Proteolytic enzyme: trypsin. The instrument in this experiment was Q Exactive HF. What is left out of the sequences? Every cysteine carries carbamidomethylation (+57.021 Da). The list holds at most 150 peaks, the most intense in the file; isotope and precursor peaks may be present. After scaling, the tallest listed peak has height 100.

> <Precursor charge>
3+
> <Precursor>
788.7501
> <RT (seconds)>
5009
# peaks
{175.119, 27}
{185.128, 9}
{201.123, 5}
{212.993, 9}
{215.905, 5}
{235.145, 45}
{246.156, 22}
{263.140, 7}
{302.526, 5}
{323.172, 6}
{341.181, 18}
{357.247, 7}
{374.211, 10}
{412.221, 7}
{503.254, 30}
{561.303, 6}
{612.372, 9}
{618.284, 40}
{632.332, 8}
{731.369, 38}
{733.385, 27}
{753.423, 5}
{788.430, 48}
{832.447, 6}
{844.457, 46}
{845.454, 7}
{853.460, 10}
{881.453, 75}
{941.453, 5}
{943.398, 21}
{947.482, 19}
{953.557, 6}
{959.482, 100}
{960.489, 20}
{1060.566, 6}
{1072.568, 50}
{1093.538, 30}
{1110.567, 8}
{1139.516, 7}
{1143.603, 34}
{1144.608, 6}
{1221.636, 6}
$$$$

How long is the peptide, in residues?
It contains 21 residues.

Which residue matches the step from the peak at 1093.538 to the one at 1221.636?
The gap is 128.098, which matches lysine (K), residue mass 128.095.

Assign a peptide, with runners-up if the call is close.
YVSDRFLPDKAIDLIDEAGAR
Match confidence: highly likely, 90%
Other candidates: none in contention

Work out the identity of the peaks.
y1 = 175.119 | int AI = 185.128 | a2 = 235.145 | y2 = 246.156 | b2 = 263.140 | int PDK = 341.181 | y4 = 374.211 | int PDKA = 412.221 | y5 = 503.254 | y6 = 618.284 | y7 = 731.369 | y14-H2O^2 = 733.385 | y8 = 844.457 | y8 isotope = 845.454 | a7 = 853.460 | b7 = 881.453 | y9 = 959.482 | y9 isotope = 960.489 | y10 = 1072.568 | b9 = 1093.538 | y11 = 1143.603 | y11 isotope = 1144.608 | b10 = 1221.636

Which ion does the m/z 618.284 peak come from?
The peak at m/z 618.284 comes from y6, that is, the last 6 residues (DEAGAR), charge 1+.

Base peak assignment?
m/z 959.482 represents y9, namely the last 9 residues (DLIDEAGAR), charge 1+.

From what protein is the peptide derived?
ATP-dependent Clp protease ATP-binding subunit (PWF71_14845, A0AAJ5VA97, Microbacterium maritypicum), residues 389 to 409 (not unique: other genes encoding it, 1).